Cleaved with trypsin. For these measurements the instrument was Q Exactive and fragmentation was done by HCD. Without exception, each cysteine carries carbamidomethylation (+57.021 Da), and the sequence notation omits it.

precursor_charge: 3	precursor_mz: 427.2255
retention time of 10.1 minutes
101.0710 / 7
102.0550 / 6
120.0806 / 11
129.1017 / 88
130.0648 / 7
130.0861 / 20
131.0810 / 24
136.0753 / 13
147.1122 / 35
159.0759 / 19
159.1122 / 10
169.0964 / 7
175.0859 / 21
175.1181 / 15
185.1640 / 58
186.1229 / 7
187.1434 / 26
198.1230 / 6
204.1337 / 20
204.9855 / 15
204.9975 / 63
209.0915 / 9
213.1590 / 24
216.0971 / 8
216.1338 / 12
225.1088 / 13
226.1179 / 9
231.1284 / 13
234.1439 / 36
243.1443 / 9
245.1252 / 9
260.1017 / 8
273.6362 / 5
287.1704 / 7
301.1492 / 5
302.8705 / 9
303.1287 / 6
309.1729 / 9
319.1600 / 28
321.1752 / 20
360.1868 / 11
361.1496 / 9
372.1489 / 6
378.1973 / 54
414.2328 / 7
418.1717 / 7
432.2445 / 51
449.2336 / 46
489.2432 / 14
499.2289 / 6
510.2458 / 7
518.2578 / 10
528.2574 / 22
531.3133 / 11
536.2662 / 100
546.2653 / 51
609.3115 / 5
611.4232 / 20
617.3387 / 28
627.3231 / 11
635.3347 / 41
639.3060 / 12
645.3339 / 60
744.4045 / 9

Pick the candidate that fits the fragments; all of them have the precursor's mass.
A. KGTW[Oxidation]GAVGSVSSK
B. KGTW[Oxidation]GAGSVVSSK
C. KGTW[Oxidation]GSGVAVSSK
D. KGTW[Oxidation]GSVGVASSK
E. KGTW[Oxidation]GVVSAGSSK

KGTW[Oxidation]GVVSAGSSK (E).

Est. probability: 90%
Assigned peaks: 129.1017 = y(1)-H2O, 130.0861 = y(1)-NH3, 131.0810 = GT-CO internal, 147.1122 = y(1), 159.0759 = GT internal, 169.0964 = b(2)-NH3, 186.1229 = b(2), 216.0971 = SAG internal, 216.1338 = y(2)-H2O, 234.1439 = y(2), 245.1252 = b(4)^2, 260.1017 = W[Oxidation]G internal, 273.6362 = b(5)^2, 287.1704 = b(3), 303.1287 = SAGS internal, 321.1752 = y(3), 360.1868 = y(4)-H2O, 361.1496 = GTW[Oxidation] internal, 378.1973 = y(4), 418.1717 = GTW[Oxidation]G internal, 449.2336 = y(5), 489.2432 = b(4), 518.2578 = y(6)-H2O, 528.2574 = b(5)-H2O, 536.2662 = y(6), 546.2653 = b(5), 617.3387 = a(6), 627.3231 = b(6)-H2O, 635.3347 = y(7), 645.3339 = b(6), 744.4045 = b(7)